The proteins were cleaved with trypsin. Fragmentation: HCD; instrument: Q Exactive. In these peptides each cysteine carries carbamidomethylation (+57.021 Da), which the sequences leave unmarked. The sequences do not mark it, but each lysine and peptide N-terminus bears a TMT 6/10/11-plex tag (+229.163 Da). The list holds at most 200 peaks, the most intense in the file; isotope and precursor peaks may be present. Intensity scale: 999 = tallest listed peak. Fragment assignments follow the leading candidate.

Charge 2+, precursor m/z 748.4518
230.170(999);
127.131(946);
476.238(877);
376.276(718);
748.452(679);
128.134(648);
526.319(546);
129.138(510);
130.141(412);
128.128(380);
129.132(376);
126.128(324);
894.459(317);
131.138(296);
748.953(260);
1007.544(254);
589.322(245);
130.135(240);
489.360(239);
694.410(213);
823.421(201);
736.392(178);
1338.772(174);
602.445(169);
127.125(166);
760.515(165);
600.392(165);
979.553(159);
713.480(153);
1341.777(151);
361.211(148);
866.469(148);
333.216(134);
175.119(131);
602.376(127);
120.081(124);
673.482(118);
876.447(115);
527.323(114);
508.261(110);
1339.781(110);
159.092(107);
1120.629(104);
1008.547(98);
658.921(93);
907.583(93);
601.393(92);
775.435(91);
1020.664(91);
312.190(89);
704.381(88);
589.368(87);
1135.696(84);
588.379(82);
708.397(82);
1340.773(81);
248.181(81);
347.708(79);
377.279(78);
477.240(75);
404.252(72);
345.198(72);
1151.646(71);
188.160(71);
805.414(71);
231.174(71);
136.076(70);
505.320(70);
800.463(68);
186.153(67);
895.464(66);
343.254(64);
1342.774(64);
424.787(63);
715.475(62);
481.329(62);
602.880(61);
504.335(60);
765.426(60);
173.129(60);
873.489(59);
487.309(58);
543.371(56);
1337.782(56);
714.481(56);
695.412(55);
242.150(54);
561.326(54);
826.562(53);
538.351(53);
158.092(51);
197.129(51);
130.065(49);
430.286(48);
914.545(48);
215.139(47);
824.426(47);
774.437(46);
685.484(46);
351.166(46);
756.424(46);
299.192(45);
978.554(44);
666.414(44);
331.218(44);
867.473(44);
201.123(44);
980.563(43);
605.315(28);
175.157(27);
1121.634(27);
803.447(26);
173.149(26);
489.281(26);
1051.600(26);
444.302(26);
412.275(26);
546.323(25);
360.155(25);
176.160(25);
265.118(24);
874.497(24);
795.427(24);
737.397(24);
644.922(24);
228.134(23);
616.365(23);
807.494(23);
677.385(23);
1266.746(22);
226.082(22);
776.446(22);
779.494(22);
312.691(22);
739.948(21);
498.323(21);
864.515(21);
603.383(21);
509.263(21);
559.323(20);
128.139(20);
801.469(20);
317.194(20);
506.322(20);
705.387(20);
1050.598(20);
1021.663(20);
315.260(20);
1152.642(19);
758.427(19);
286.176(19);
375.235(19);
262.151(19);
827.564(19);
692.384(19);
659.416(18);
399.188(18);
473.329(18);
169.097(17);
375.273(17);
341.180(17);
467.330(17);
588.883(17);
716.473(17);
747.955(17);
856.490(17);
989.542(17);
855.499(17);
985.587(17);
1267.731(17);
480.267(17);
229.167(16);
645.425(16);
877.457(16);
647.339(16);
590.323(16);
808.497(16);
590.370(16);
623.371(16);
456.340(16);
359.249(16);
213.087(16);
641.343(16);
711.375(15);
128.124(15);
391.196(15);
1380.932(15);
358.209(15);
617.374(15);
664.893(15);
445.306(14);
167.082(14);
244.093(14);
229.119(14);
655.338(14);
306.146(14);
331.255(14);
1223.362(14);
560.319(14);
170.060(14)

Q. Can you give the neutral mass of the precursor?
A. 1494.889 Da, the result of (m/z minus 1.00728) times 2.

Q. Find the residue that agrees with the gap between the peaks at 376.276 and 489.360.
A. The observed gap, 113.084, agrees with the residue mass of leucine or isoleucine (L/I), 113.084.

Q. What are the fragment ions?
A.
- y1, 376.276
- y2, 489.360
- y3, 602.445
- y4, 673.482
- y5, 760.515
- y6, 907.583
- y7, 1020.664
- y8, 1135.696
- b1, 361.211
- b2, 476.238
- b3, 589.322
- b4, 736.392
- b5, 823.421
- b6, 894.459
- b7, 1007.544
- b8, 1120.629
- y1-17, 359.249
- b5-18, 805.414
- b6-18, 876.447
- b7-18, 989.542
- a1, 333.216
- a3, 561.326
- a4, 708.397
- a5, 795.427
- a6, 866.469
- a7, 979.553
- prec(2+), 748.452
- int(DL-28), 201.123
- int(DL), 229.119
- int(FSA), 306.146
- immonium F, 120.081
- whole tag, 230.170
- reporter, 126.128
- reporter, 127.125
- reporter, 127.131
- reporter, 128.124
- reporter, 128.128
- reporter, 128.134
- reporter, 128.139
- reporter, 129.132
- reporter, 129.138
- reporter, 130.135
- reporter, 130.141
- reporter, 131.138
- whole tag isotope, 231.174
- y1 isotope, 377.279
- b2 isotope, 477.240
- b3 isotope, 590.323
- b4 isotope, 737.397
- prec(2+) isotope, 748.953
- b5 isotope, 824.426
- a6 isotope, 867.473
- b6-18 isotope, 877.457
- b6 isotope, 895.464
- a7 isotope, 980.563
- b7 isotope, 1008.547
- y7 isotope, 1021.663
- b8 isotope, 1121.634

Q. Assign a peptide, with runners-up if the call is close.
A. MDLFSALIK
Assignment confidence: secure, 99%